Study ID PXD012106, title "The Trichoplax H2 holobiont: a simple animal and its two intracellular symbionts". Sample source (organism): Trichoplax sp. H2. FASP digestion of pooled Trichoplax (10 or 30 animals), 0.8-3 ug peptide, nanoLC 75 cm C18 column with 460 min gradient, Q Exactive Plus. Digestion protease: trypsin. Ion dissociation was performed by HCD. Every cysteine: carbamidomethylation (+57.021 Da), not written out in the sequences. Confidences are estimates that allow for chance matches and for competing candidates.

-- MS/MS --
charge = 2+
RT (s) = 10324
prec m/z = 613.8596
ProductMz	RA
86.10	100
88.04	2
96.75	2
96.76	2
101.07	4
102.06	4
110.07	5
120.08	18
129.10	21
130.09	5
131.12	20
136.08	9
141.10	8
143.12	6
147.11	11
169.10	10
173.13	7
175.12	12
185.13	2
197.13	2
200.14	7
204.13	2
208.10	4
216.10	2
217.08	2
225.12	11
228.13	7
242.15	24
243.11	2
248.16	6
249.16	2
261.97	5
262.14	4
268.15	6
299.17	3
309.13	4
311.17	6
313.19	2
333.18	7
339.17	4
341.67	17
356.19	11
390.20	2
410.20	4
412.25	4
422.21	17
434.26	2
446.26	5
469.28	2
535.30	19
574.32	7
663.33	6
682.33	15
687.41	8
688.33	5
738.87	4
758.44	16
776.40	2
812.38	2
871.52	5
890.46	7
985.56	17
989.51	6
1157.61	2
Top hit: LQNLAIQIADK (very strong, 99%)
Modified residues: none; Molecular formula: C54H95N15O17; Calculated mass: 1225.7030 Da; Source protein: Eukaryotic translation initiation factor 3 subunit C (TRIADDRAFT_57236, B3RYW2); Observed mass: 1225.705 Da; Residues the ladder does not order: L1-Q2
Fragment matches:
86.10 imm L/I
88.04 imm D
101.07 imm Q
129.10 y1-H2O
130.09 y1-NH3
147.11 y1
185.13 int LA
200.14 int NL-CO
225.12 b2-NH3
228.13 int NL
242.15 b2
243.11 int QN
262.14 y2
299.17 int NLA
313.19 int AIQ
333.18 y3
339.17 b3-NH3
356.19 b3
412.25 int NLAI
446.26 y4
469.28 b4
574.32 y5
687.41 y6
758.44 y7
871.52 y8
985.56 y9
Looks chimeric with: HGNLLM(ox)PAVNINDSVTK [z=3] - y2 248.16, b3 309.13, b4 422.21, y4 434.26, b5 535.30, y6 663.33, b6 682.33, y8 890.46, y11 1157.61